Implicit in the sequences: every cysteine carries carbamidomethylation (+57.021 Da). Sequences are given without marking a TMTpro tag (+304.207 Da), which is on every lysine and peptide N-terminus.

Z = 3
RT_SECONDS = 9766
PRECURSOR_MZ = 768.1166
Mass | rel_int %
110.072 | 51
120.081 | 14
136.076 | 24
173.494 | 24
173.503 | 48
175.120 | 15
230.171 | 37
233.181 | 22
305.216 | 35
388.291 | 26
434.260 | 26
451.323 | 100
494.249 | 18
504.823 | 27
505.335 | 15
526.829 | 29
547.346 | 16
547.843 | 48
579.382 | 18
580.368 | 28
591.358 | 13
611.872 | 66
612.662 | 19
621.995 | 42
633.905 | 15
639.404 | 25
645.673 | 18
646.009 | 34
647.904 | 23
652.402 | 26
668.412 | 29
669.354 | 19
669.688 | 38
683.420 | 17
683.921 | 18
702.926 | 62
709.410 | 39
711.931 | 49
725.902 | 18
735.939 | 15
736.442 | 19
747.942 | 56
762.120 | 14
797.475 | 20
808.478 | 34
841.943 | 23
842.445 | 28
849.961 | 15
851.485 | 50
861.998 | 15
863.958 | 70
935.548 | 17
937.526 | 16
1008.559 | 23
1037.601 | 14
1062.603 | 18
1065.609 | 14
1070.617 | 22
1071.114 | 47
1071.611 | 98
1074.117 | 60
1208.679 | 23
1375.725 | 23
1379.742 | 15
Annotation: 305.216 [whole tag], 434.260 [b1], 451.323 [y1], 547.346 [b2], 547.843 [b4++], 580.368 [y2], 591.358 [b5++], 647.904 [b6++], 683.420 [b7++], 683.921 [b7++ iso1], 709.410 [y3], 747.942 [b8++], 762.120 [parent-H2O+++], 797.475 [b9++], 808.478 [y4], 861.998 [b10++], 937.526 [y5], 1008.559 [y6], 1208.679 [y8]
Proposed sequence: EIKDSLAEVEEK (almost certain, 99%)
PTMs: only the fixed ones
Monoisotopic mass: 2301.3249 Da
Precursor mass error: +1.3 ppm
Matched intensity: 29%
Organism: Mus musculus
Observed mass: 2301.328 Da
Residues whose order the peaks leave open: K3-D4

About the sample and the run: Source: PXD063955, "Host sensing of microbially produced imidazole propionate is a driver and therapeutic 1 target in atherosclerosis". The sample comes from Mus musculus. The proteins were cleaved with trypsin. Data were collected with HCD fragmentation on Orbitrap Fusion.